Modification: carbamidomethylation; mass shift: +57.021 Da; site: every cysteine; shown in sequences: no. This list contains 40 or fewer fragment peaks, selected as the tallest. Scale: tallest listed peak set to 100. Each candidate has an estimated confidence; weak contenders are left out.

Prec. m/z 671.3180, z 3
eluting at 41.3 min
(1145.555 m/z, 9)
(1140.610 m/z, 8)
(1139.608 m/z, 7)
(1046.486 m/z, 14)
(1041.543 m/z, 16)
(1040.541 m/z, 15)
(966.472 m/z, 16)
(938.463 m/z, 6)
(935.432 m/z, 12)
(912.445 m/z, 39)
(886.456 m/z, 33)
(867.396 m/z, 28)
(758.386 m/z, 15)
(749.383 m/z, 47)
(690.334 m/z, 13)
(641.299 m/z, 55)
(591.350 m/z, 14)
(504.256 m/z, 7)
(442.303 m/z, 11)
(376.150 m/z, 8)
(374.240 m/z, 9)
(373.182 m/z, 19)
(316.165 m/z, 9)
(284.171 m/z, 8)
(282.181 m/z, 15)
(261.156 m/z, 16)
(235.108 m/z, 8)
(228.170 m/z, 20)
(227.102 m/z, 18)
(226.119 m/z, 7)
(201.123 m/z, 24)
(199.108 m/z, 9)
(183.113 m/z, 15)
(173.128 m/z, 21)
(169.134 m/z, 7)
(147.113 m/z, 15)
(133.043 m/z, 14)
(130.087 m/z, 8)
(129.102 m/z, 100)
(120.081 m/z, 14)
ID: RTDPGNPEVCPVWGYHK
Conf.: very strong, 99%
Alternatives: none
PTMs: only the fixed ones | Chemical formula: C89H130N26O26S | Calculated monoisotopic mass: 2010.9370 Da | Precursor mass error: -2.4 ppm | Intensity explained: 44% | Cleavages seen: 9 of 16 | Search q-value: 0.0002 | Source protein: Tryptophan--tRNA ligase (Ferpe_1523, H9UDJ8) | Taxon: Fervidobacterium pennivorans | Residues whose order the peaks leave open: R1-D3, P4-N6, P7-E8, P11-V12, G14-Y15
Peaks accounted for: y1-H2O+ 129.10; y1-NH3+ 130.09; Imm-C(cam) 133.04; y1+ 147.11; y2+ 284.17; b3+ 373.18; y4+ 504.26; b6+ 641.30; y5+ 690.33; b8+ 867.40; y7+ 886.46; y8+ 1046.49; y9+ 1145.56

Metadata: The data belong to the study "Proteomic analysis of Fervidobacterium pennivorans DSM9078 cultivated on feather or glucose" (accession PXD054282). The analysed material came from Fervidobacterium pennivorans DSM 9078. Recorded for this sample: strain: DSM 9078; genome: CP003260. The protease used was trypsin. Which instrument? Orbitrap Exploris 480.